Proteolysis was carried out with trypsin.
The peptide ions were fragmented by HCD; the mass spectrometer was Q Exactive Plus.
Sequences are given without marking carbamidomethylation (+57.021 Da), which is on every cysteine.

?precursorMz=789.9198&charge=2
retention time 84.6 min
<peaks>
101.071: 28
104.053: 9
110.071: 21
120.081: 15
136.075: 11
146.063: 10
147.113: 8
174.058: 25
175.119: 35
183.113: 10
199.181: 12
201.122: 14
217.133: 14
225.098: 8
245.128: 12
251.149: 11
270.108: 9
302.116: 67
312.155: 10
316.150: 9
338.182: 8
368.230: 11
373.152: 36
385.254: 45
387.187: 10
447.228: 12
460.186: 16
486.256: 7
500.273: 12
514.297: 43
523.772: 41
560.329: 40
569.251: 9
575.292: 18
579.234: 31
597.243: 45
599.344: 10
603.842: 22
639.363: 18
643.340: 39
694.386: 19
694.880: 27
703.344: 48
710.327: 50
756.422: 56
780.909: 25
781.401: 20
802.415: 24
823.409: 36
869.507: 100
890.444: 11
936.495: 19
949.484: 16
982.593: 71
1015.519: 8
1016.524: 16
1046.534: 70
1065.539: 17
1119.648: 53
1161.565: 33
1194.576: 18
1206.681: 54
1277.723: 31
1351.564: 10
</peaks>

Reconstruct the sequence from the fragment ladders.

Taking the precursor at m/z 789.9198 with its charge of 2+, we get a neutral mass of 1577.825 Da.

y series | from C-terminus | start H2O + H+ (19.018):
y1 175.119: +156.101 = R
y3 385.254: +210.135 = a gap that may be L/I + P (this step gives no order)
y4 514.297: +129.043 = E
y5 643.340: +129.043 = E
y6 756.422: +113.082 = L/I
y7 869.507: +113.085 = L/I
y8 982.593: +113.086 = L/I
y9 1119.648: +137.055 = H
y10 1206.681: +87.033 = S
y11 1277.723: +71.042 = A
MH+ minus the last y ion: 301.11 = a gap that may be D + W (this step gives no order)

Reading from the N-terminal end, the b series starts at a proton (1.007):
b1 174.058: +173.051 = M with the terminal +42.01
b2 302.116: +128.058 = Q
b3 373.152: +71.036 = A
b4 460.186: +87.034 = S
b5 597.243: +137.057 = H
b6 710.327: +113.084 = L/I
b7 823.409: +113.082 = L/I
b8 936.495: +113.086 = L/I
b9 1065.539: +129.044 = E
b10 1194.576: +129.037 = E
Final b -> MH+ less water: 366.25 = an open gap

Combined: (+42.01)-MQASHLLLEE[210.135]R. These steps give only the mass of each gap. Leu and Ile weigh the same, so both are written L.

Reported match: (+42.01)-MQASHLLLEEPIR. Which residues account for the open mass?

PI accounts for the 210.135 gap (calc. 210.137).
Its calculated mass is 1577.824 Da, and the precursor gives 1577.825.

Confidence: confident
Annotated peaks: 175.119 y1; 385.254 y3; 514.297 y4; 643.340 y5; 756.422 y6; 869.507 y7; 982.593 y8; 1119.648 y9; 560.329 y9^2+; 1206.681 y10; 603.842 y10^2+; 1277.723 y11; 639.363 y11^2+; 174.058 b1; 302.116 b2; 373.152 b3; 460.186 b4; 597.243 b5; 710.327 b6; 823.409 b7; 936.495 b8; 1065.539 b9; 1194.576 b10; 368.230 y3-17; 694.386 y12-18^2+; 694.880 y12-17^2+; 579.234 b5-18; 146.063 a1; 569.251 a5; 780.909 prec-18^2+; 781.401 prec-17^2+; 225.098 int(SH); 251.149 int(HL); 338.182 int(SHL); 101.071 immonium Q; 104.053 immonium M; 110.071 immonium H